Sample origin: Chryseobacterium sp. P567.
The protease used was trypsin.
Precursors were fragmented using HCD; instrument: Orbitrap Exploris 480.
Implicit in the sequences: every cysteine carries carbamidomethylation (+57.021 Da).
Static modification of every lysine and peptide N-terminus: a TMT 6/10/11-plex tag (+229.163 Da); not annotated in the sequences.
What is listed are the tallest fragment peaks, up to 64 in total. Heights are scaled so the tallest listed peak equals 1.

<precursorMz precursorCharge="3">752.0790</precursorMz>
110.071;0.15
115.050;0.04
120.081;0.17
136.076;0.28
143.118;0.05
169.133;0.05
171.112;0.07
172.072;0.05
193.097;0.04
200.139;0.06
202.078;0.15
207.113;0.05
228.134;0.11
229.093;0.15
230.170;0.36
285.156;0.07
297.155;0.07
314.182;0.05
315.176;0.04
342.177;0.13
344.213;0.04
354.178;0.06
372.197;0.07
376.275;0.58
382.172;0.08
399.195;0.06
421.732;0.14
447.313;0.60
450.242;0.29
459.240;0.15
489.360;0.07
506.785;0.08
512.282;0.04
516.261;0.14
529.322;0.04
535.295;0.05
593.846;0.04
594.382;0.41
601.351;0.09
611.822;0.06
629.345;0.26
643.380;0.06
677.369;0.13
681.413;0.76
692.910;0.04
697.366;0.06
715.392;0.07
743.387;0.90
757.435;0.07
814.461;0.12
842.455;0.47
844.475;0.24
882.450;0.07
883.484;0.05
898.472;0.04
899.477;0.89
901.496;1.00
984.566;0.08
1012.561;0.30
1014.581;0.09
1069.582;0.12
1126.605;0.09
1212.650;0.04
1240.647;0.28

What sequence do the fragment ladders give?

The precursor has m/z 752.0790 and charge 3+, which gives a neutral mass of 2253.215 Da.

y series, read from the C-terminus, starting from water plus a proton (19.018):
y1 376.275: +357.257 = K(+229.16)
y2 447.313: +71.038 = A
y3 594.382: +147.069 = F
y4 681.413: +87.031 = S
y5 844.475: +163.062 = Y
y6 901.496: +57.021 = G
y7 1014.581: +113.085 = L/I
Final y -> MH+: 1239.64 = a gap of unknown composition

b fragments, read from the N-terminus, starting with one proton (1.007):
b1 344.213: +343.206 = N with the terminal +229.16
b2 459.240: +115.027 = D
b3 516.261: +57.021 = G
b4 629.345: +113.084 = L/I
b5 743.387: +114.042 = N
b6 842.455: +99.068 = V
b7 899.477: +57.022 = G
b8 1012.561: +113.084 = L/I
b9 1069.582: +57.021 = G
b10 1126.605: +57.023 = G
b11 1240.647: +114.042 = N

The matching peptide is NDGLNVGLGGNIGYSFAK; 2253.216 Da is its calculated mass. The masses do not tell L from I, so that choice is not read from the ladders.

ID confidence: high, 99%
Interpreted peaks:
int(GG)	115.050
Imm-F	120.081
Imm-Y	136.076
int(GL-CO)	143.118
int(GL)	171.112
int(GN)	172.072
int(LN-CO)	200.139
int(LN)	228.134
int(GGN)	229.093
intact tag	230.170
int(GLN)	285.156
int(LGGN)	342.177
b1	344.213
y1	376.275
y2	447.313
b2	459.240
b3	516.261
y3	594.382
a4	601.351
b4	629.345
y4	681.413
a5	715.392
b5	743.387
a6	814.461
b6	842.455
y5	844.475
b7-NH3	882.450
y6-H2O	883.484
b7	899.477
y6	901.496
a8	984.566
b8	1012.561
y7	1014.581
b9	1069.582
b10	1126.605
a11	1212.650
b11	1240.647